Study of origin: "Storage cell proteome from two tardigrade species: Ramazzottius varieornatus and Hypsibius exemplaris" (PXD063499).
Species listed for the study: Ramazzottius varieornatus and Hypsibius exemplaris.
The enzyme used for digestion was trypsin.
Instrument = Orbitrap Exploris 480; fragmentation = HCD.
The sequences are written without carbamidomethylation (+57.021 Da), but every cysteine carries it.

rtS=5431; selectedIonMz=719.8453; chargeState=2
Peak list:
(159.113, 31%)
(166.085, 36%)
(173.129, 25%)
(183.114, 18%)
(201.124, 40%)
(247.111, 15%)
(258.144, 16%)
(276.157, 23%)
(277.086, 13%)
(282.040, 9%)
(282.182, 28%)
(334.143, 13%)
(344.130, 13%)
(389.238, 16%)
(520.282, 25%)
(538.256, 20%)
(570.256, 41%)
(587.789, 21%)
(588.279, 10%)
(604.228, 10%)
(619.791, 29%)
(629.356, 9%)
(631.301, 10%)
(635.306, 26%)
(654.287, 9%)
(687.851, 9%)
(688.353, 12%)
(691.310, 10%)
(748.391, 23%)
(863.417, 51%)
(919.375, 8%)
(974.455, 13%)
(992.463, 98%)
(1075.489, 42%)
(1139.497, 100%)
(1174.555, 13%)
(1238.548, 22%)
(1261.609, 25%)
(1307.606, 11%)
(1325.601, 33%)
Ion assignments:
1139.497: y9
992.463: y8
863.417: y7
570.256: y9^2
201.124: b2
1325.601: y11
619.791: y10^2
282.182: b3-H2O
635.306: y5
520.282: y4
173.129: a2
748.391: y6
276.157: y2
1238.548: y10
587.789: y10-CH4SO^2
538.256: y9-CH4SO^2
183.114: b2-H2O
389.238: y3
258.144: y2-H2O
247.111: internal VM[Oxidation]
974.455: y8-H2O
277.086: internal M[Oxidation]E
334.143: internal SVM[Oxidation]
1307.606: y11-H2O
691.310: b6
654.287: y11-H2O^2
Assignment: ISVM[Oxidation]EDLDMLEK, 0.99
Modifications: oxidation on M4; Monoisotopic mass: 1437.6731 Da; Matched intensity: 76%; Backbone bonds with an ion: 10 of 11; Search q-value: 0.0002; Protein: 4-hydroxyphenylpyruvate dioxygenase (RvY_09880-1, A0A1D1VAW0); Measured neutral mass: 1437.676 Da; Order not fixed by the main ion series: E11-K12